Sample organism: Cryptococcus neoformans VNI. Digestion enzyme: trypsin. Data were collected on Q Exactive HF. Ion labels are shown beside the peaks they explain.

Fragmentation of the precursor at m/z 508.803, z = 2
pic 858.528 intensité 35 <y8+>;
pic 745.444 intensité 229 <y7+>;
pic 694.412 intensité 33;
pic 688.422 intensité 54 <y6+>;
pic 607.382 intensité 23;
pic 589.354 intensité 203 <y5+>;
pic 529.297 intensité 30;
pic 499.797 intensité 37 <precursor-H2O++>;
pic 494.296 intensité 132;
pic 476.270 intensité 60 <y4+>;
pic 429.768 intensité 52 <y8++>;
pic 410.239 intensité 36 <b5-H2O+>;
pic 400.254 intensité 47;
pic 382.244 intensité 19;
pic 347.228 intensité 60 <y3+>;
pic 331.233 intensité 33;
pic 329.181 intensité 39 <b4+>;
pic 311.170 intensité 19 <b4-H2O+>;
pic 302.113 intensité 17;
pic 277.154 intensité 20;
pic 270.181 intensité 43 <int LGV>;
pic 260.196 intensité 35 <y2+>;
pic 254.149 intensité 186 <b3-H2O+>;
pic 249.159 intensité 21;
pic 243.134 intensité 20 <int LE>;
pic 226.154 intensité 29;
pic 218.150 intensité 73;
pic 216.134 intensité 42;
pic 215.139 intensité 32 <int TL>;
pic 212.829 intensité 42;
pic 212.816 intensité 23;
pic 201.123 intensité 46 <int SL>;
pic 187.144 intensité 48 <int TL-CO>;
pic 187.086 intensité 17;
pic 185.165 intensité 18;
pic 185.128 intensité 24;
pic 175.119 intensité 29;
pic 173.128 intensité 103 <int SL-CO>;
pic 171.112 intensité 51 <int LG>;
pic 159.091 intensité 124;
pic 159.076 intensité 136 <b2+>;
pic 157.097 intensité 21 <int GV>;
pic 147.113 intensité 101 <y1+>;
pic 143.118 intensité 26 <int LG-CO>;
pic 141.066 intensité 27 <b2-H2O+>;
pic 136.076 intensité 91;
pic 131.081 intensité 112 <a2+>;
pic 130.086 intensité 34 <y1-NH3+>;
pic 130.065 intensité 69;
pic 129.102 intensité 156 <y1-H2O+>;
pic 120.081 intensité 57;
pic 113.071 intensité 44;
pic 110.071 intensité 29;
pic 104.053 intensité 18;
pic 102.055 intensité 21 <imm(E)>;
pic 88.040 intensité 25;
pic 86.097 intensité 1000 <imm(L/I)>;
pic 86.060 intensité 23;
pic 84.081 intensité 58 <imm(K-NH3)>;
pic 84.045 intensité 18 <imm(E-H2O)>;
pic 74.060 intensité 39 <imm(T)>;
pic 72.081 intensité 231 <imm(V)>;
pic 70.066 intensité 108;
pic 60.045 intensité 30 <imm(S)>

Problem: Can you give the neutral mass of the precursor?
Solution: Evaluating 2 × (m/z − 1.00728) gives 1015.591 Da.

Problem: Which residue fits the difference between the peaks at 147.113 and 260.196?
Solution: Gap 113.083: leucine or isoleucine (L/I), residue mass 113.084.

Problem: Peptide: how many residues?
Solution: Residue count: 10.

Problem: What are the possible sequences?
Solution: GTLGVLESLK
How sure: confident, 99%
Lower-ranked matches: none in contention

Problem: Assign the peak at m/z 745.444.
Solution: mz=745.444; ion=y7+; description=the last 7 residues (GVLESLK), charge 1+